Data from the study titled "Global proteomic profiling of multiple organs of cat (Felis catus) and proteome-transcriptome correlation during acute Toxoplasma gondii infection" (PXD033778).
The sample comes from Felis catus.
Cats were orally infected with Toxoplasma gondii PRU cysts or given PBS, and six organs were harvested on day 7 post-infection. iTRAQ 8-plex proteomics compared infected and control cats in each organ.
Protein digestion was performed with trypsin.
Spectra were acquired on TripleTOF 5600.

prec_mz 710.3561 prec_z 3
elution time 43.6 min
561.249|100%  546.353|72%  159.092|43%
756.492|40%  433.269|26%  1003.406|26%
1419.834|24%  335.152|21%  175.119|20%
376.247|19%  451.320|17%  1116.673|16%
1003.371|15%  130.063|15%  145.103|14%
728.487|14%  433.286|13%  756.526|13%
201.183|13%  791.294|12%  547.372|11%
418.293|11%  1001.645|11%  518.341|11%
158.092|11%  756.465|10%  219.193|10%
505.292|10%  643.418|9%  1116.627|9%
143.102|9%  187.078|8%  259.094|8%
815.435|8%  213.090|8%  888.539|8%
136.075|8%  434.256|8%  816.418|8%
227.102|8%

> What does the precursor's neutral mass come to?
From (m/z − 1.00728) × 3 we get 2128.046 Da.

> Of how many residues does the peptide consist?
It contains 16 residues.

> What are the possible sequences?
(itraq8)-AGLPLWALPDDDPEC(cam)R
Conf.: 99%

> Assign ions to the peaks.
175.119 = y1, 335.152 = y2, 561.249 = y4, 791.294 = y6, 1003.371 = y8, 376.247 = b1, 433.269 = b2, 546.353 = b3, 643.418 = b4, 756.492 = b5, 158.092 = y1-NH3, 227.102 = internal-PE, 159.092 = imm(W)

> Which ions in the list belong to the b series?
b1, b2, b3, b4 and b5.

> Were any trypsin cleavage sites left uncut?
It has none.